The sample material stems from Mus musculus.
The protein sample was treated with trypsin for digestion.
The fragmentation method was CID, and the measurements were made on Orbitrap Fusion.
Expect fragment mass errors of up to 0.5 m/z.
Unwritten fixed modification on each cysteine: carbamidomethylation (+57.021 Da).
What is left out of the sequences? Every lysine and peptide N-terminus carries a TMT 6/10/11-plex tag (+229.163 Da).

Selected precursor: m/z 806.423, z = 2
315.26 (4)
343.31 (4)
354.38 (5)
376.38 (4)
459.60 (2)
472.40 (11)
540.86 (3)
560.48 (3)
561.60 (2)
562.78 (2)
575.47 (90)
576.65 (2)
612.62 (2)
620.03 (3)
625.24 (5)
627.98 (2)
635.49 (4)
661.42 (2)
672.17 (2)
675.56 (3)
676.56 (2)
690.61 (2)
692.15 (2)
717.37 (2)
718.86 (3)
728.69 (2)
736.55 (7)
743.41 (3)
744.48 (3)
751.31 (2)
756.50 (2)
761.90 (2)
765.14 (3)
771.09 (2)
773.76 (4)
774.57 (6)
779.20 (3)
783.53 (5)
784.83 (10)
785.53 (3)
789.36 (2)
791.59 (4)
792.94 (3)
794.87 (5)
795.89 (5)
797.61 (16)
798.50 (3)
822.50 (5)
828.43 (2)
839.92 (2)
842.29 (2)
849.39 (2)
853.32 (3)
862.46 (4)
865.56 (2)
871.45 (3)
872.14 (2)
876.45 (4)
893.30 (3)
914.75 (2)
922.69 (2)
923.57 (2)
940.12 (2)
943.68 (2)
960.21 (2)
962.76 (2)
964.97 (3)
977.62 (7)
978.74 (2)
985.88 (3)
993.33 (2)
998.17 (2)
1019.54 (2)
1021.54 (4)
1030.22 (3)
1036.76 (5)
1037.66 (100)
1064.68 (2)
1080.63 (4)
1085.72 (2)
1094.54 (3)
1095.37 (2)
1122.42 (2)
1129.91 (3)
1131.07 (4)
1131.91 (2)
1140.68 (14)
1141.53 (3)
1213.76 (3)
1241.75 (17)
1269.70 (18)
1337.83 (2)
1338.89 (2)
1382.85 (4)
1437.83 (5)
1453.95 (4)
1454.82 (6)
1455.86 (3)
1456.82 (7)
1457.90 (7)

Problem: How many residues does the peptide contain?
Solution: The peptide is 11 residues long.

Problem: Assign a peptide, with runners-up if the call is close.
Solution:
1) IEYTWDGFPVR 0.99

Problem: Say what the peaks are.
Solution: 343.31 = b1, 354.38 = y3-NH3, 472.40 = b2, 575.47 = y5, 576.65 = y5 13C, 635.49 = b3, 736.55 = b4, 797.61 = parent-H2O++, 922.69 = b5, 977.62 = y8, 978.74 = y8 13C, 1019.54 = b6-H2O, 1037.66 = b6, 1140.68 = y9, 1141.53 = y9 13C, 1213.76 = a8, 1241.75 = b8, 1269.70 = y10, 1437.83 = b10

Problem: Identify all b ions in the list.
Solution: b1, b2, b3, b4, b5, b6, b8 and b10.

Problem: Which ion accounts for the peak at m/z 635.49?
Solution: m/z 635.49, ion b3, the first 3 residues (IEY), charge 1+.

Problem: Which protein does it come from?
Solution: UPF0462 protein C4orf33 homolog (D3Ertd751e, Q8BGN2), residues 5 to 15.

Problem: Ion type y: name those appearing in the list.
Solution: y5, y8, y9 and y10.